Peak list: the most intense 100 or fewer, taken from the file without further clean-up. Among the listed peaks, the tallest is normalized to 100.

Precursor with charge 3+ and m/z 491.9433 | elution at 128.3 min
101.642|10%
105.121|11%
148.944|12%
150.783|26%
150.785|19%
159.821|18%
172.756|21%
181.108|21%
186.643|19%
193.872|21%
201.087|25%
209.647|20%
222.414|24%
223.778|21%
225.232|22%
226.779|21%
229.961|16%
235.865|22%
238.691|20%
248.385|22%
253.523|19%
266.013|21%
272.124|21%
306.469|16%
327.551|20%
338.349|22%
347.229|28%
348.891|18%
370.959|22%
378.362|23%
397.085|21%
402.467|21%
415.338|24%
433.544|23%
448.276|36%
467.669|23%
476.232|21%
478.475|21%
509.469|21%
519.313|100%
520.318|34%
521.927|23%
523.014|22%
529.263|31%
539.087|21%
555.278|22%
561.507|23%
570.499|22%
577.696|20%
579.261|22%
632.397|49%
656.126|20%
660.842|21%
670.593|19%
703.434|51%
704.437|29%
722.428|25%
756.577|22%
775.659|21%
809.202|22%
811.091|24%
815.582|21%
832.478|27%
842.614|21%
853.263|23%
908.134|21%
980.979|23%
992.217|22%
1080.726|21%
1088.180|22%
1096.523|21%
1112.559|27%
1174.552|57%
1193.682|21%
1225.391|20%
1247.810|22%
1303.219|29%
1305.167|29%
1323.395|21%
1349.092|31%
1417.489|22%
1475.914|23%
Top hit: GSLAEALEALATSLK (confidence 99%)
Modified residues: none
Theoretical neutral mass: 1472.8086 Da
Precursor error: -0.4 ppm
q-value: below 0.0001
Identified fragments:
347.229 → y3
448.276 → y4
519.313 → y5
520.318 → y5 isotope
529.263 → b6
632.397 → y6
703.434 → y7
704.437 → y7 isotope
832.478 → y8

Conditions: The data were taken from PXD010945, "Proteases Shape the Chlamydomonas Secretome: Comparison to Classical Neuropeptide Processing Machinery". Source species: Chlamydomonas reinhardtii. Experimental condition: material: soluble secretome of mating gametes; extract: SDS-PAGE gel slice, tryptic digest. Digestion protease: trypsin. Instrument | Orbitrap Fusion.